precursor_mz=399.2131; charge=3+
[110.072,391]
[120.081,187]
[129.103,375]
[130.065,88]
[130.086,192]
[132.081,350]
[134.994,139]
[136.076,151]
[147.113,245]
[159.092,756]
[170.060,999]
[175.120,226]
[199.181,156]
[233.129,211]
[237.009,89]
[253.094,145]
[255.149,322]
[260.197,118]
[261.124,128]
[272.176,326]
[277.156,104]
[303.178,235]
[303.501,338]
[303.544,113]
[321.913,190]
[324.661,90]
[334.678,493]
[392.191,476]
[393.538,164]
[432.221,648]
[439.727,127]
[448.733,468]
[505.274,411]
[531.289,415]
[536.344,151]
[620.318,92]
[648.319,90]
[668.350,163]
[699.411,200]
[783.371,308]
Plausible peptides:
1. WILDHVEGAR: 50%
2. WLLDHVEGAR: 50%
Assignments for the leading candidate: 110.072 (imm. H), 159.092 (imm. W), 175.120 (y1), 253.094 (int. DH), 272.176 (a2), 303.178 (y3), 334.678 (y6++), 392.191 (y7++), 393.538 (precursor-NH3+++), 432.221 (y4), 439.727 (y8-H2O++), 448.733 (y8++), 505.274 (y9++), 531.289 (y5), 668.350 (y6), 783.371 (y7)

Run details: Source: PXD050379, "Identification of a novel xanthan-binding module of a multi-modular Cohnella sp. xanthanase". Organism of origin: Cohnella sp. Culture supernatants in LDS buffer, short NuPAGE run, in-gel trypsin digestion; nanoLC C18 110 min gradient on Q Exactive HF-X, positive DDA HCD; MaxQuant LFQ. Conditions of this sample: strain: 56 VKM B-36720; genome: JAZDQE000000000; material: culture supernatant (secretome); extract: in-gel tryptic digest. Protein cleavage by trypsin. Precursors were fragmented using HCD.